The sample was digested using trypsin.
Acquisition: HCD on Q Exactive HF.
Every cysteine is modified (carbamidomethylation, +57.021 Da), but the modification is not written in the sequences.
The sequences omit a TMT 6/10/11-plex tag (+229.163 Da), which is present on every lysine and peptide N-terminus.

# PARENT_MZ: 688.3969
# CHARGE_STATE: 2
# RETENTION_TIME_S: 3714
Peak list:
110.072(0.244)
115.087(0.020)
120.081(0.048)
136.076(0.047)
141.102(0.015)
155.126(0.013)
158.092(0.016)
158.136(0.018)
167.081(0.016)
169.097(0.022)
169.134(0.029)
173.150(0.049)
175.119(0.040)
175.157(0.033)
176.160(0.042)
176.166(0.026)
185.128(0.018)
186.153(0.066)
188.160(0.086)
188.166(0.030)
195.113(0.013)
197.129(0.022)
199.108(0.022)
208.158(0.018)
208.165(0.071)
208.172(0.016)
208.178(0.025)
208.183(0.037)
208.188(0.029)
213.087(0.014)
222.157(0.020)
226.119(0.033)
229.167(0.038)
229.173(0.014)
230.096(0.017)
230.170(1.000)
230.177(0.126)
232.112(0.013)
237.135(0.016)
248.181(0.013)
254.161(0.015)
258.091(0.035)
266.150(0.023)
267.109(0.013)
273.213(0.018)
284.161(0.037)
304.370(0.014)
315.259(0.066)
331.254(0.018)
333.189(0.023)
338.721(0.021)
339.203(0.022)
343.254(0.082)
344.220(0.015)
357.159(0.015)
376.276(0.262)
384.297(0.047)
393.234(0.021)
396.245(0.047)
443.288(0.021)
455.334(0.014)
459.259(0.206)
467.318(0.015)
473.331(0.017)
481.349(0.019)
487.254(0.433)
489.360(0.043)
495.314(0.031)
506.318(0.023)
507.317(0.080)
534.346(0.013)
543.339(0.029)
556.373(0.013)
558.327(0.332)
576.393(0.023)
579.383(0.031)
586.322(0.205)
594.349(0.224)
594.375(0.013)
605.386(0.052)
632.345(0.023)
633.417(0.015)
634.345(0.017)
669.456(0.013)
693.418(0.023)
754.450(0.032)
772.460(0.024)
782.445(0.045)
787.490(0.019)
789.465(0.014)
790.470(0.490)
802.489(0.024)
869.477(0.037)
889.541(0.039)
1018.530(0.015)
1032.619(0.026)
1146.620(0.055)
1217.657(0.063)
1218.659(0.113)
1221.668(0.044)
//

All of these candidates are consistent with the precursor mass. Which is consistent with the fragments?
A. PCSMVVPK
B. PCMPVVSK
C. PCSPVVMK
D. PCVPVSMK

It is D, PCVPVSMK.

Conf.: 0.99
Fragment annotation:
ion	m/z
y1	376.276
y2	507.317
y3	594.349
y4	693.418
y5	790.470
y6	889.541
b2	487.254
b3	586.322
b5	782.445
b6	869.477
y5-H2O	772.460
a2	459.259
a3	558.327
a5	754.450
internal PVS-H2O	266.150
internal PVS	284.161
internal CVP	357.159
cleaved tag	230.170